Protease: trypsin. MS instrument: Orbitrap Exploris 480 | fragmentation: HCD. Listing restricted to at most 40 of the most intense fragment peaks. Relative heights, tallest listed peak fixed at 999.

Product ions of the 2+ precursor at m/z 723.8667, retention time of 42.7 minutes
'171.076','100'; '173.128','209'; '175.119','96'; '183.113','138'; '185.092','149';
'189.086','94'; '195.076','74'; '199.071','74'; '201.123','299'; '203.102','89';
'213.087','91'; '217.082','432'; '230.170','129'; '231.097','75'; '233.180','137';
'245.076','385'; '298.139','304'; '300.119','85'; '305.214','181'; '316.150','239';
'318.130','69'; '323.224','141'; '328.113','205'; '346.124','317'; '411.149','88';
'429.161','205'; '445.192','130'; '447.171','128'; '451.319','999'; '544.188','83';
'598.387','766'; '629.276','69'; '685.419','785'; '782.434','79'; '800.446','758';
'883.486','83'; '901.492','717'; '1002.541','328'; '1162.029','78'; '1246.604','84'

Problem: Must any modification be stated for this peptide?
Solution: Yes, a TMTpro tag on K10.

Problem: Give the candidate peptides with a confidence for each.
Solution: VTDETTDSFK[TMTpro]
Match confidence: 99%

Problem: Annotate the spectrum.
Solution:
| m/z | ion |
|---|---|
| 451.319 | y1+ |
| 685.419 | y3+ |
| 598.387 | y2+ |
| 800.446 | y4+ |
| 901.492 | y5+ |
| 217.082 | internal TD |
| 245.076 | internal DE |
| 1002.541 | y6+ |
| 346.124 | internal TDE |
| 298.139 | b3-H2O+ |
| 201.123 | b2+ |
| 316.150 | b3+ |
| 173.128 | a2+ |
| 328.113 | internal TDE-H2O |
| 305.214 | tag ion |
| 185.092 | internal TT-H2O |
| 183.113 | b2-H2O+ |
| 445.192 | b4+ |
| 447.171 | internal TDET |
| 189.086 | internal TD-CO |
| 213.087 | internal ET-H2O |
| 203.102 | internal TT |
| 300.119 | internal TTD-H2O |
| 1246.604 | y8+ |
| 883.486 | y5-H2O+ |
| 782.434 | y4-H2O+ |
| 231.097 | internal ET |
| 199.071 | internal TD-H2O |
| 318.130 | internal TTD |
| 629.276 | b6-H2O+ |